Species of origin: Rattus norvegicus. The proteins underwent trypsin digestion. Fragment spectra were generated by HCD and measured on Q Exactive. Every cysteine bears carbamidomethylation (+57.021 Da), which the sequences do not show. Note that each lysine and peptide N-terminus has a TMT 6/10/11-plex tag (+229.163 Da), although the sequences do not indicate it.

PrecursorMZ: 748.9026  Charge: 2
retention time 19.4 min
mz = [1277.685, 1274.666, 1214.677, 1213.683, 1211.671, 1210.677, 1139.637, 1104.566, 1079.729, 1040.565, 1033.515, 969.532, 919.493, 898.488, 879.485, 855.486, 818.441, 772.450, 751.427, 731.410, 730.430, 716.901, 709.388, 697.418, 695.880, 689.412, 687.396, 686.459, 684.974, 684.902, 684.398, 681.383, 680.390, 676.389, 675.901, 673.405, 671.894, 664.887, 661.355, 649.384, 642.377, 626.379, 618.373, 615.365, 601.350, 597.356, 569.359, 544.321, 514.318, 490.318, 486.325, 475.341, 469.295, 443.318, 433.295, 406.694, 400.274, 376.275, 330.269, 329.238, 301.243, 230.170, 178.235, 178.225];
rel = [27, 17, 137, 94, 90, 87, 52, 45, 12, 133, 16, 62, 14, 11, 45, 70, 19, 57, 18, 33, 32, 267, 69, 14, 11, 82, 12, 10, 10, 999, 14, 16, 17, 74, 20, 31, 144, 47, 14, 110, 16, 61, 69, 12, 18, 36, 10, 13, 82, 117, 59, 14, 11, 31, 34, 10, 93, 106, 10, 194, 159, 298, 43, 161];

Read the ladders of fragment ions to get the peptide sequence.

The precursor sits at m/z 748.9026 with charge 2+, so the neutral mass is 1495.791 Da.

Reading from the C-terminal end, the y series starts at water plus a proton (19.018):
y1 376.275: +357.257 = K(+229.16)
y2 433.295: +57.020 = G
y3 490.318: +57.023 = G
y4 618.373: +128.055 = Q
y5 689.412: +71.039 = A
MH+ - last y ion: 807.39 = a gap, left open

b fragments, read from the N-terminus, starting with one proton (1.007):
b1 329.238: +328.231 = V with the terminal +229.16
b2 400.274: +71.036 = A
b3 514.318: +114.044 = N
b4 661.355: +147.037 = M(+15.99)

Across the two ladders, b 661.355 to the complement of y 689.412: 147.04 = M(+15.99)

Calculated mass 1495.789 Da; matched peptide VANM[+15.9949]M[+15.9949]AQGGK.

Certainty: 99%
Interpreted peaks: whole tag 230.170, a1 301.243, b1 329.238, y1 376.275, b2 400.274, y2 433.295, a3 486.325, y3 490.318, b3 514.318, b4-CH4SO 597.356, y4-NH3 601.350, y4 618.373, b4 661.355, y5 689.412, p-CH4SO(2+) 716.901, y6-CH4SO 772.450, y9-CH4SO 1104.566